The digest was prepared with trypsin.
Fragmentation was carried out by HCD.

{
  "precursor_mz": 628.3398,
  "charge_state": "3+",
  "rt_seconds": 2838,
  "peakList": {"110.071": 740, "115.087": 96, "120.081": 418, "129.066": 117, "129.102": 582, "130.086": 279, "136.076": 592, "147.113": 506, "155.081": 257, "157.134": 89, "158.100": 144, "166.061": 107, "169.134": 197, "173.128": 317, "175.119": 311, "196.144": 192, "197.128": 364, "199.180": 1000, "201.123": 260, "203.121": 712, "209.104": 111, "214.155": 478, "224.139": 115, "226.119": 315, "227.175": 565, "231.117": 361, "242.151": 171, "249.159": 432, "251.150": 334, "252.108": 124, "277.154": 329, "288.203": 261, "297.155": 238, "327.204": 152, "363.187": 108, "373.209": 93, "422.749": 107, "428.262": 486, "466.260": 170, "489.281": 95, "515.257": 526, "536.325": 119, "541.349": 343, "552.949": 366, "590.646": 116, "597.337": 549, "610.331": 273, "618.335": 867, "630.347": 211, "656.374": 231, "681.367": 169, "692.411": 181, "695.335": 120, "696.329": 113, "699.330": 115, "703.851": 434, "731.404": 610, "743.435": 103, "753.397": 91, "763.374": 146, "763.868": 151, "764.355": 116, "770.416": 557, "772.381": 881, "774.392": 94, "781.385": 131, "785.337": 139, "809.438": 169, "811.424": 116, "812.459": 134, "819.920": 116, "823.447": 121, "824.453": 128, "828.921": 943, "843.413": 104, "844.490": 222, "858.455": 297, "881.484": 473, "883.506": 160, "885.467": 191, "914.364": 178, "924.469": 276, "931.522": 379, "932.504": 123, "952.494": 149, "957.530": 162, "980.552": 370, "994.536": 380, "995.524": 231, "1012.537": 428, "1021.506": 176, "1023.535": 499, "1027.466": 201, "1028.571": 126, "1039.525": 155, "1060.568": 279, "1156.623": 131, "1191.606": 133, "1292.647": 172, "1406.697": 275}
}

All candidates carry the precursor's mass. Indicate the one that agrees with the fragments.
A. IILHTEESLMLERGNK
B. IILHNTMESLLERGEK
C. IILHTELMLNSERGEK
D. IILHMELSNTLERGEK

Candidate B, IILHNTMESLLERGEK.

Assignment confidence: 99%
Fragment assignments: 110.071 Imm-H; 129.102 y1-18; 130.086 y1-17; 147.113 y1; 199.180 a2; 227.175 b2; 422.749 y7^2; 466.260 y8^2; 489.281 y4; 515.257 y13^3; 552.949 y14^3; 590.646 y15^3; 692.411 b6; 695.335 y12-17^2; 703.851 y12^2; 731.404 y6; 763.374 y13-18^2; 763.868 y13-17^2; 772.381 y13^2; 819.920 y14-18^2; 823.447 b7; 824.453 b7 M+1; 828.921 y14^2; 844.490 y7; 885.467 y15^2; 931.522 y8; 952.494 b8; 1021.506 b9-18; 1039.525 b9; 1060.568 y9; 1191.606 y10; 1292.647 y11; 1406.697 y12